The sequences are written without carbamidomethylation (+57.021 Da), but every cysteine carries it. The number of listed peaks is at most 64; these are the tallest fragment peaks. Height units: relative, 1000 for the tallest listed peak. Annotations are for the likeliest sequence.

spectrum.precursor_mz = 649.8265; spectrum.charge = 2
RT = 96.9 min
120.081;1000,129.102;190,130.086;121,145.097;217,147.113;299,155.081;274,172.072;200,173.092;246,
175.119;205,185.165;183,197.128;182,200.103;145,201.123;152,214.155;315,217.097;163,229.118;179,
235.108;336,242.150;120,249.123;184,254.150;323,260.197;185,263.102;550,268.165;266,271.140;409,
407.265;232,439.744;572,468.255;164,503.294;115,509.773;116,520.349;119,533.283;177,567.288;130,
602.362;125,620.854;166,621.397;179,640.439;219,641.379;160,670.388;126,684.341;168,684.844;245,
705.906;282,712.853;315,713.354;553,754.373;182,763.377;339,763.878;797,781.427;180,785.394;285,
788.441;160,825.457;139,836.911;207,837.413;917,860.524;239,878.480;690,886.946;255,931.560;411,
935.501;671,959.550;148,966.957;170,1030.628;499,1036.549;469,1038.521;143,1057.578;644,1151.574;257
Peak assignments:
  147.113 y(1) +K
  260.197 y(2) +L
  407.265 y(3) +F
  520.349 y(4) +L
  621.397 y(5) +T
  781.427 y(6) +C
  878.480 y(7) +P
  439.744 y(7)++
  935.501 y(8) +G
  468.255 y(8)++
  1036.549 y(9) +T
  1151.574 y(10) +D
  263.102 b(2) +FD
  129.102 y(1)-H2O
  130.086 y(1)-NH3
  509.773 y(9)-H2O++
  567.288 y(10)-H2O++
  235.108 a(2)
  120.081 F immonium
Sequences that fit:
1) FDTGPCTLFLK 0.99
PTMs: only the fixed ones | Molecular formula: C60H91N13O17S | Explained intensity: 35% | Bonds covered: 10 of 10 | Measured neutral mass: 1297.638 Da | Stretches of unproven order: none

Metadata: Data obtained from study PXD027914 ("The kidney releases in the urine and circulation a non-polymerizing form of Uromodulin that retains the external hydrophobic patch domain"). Proteolysis was carried out with trypsin. Fragmentation = HCD.